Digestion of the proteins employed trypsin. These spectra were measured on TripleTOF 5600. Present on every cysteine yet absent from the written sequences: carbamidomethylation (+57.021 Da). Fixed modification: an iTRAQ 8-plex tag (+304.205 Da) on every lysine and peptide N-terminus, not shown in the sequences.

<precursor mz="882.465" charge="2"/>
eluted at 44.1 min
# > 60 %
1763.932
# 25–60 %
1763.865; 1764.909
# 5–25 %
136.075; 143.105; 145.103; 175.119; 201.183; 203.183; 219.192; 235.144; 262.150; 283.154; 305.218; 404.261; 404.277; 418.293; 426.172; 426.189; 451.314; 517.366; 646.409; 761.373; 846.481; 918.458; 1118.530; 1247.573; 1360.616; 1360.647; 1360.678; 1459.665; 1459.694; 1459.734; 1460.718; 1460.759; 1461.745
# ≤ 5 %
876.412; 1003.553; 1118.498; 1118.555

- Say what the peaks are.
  {"parent+": 1763.932, "b1+": 404.277, "y11+": 1360.647, "y6+": 761.373, "y1+": 175.119, "y10+": 1247.573, "y2+": 262.150, "b3+": 646.409, "b2+": 517.366, "y9+": 1118.530, "b6+": 1003.553, "y7+": 876.412}

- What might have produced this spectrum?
  VLELEDELQESR (confidence 99%)